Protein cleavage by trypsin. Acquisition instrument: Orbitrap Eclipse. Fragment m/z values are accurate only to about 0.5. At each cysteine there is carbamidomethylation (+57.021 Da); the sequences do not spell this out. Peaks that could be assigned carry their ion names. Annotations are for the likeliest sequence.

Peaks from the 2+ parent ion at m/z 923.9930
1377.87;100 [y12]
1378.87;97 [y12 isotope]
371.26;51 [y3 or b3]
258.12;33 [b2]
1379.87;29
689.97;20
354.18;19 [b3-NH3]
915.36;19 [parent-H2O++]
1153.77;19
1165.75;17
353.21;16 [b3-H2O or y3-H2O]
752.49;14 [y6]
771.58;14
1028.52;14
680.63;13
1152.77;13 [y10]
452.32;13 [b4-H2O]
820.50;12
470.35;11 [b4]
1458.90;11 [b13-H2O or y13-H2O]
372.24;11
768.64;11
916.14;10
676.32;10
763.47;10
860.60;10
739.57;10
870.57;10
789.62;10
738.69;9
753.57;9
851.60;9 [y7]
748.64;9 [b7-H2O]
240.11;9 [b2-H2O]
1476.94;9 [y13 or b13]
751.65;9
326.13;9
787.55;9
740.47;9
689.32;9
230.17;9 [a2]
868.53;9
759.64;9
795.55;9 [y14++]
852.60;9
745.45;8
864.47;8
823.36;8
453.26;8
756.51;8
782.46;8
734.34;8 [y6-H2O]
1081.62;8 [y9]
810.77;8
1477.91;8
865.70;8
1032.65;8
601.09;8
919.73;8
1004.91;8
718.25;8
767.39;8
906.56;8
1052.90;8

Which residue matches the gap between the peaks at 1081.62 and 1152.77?
The spacing of 71.15 matches alanine (A), whose residue mass is 71.04.

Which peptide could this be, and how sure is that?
{"QEIVPQATEVYFAPVR": "secure"}

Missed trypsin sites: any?
Zero.